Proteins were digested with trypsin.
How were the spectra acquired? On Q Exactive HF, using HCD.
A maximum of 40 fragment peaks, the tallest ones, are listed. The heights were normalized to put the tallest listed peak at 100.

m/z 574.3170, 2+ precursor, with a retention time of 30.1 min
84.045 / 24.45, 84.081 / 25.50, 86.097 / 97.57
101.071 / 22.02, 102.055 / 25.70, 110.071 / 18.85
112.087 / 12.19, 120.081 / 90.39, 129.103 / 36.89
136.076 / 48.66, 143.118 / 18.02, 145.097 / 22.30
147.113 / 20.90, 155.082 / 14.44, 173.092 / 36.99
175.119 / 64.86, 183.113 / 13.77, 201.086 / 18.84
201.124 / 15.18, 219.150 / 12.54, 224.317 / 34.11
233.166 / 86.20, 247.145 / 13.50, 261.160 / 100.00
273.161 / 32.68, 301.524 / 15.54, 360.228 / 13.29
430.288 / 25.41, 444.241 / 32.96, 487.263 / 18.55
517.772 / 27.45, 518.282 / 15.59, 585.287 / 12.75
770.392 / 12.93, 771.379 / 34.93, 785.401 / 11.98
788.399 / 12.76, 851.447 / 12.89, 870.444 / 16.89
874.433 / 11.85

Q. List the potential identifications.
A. LFVAGDDRVR (almost certain, 99%)

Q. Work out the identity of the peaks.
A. y1+ 175.119; y3+ 430.288; y7+ 788.399; y8++ 444.241; y9++ 517.772; b2+ 261.160; b3+ 360.228; b8+ 874.433; b9++ 487.263; y7-H2O+ 770.392; y7-NH3+ 771.379; y8-NH3+ 870.444; a2+ 233.166; int(FV-CO) 219.150; int(FV) 247.145; immonium L/I 86.097; immonium R-NH3 112.087; immonium F 120.081

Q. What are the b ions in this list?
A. b2, b3, b8 and b9.

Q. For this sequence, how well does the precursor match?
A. m/z (calc) = 574.3146; error = +4.3 ppm.

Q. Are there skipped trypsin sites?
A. 1, namely after R8.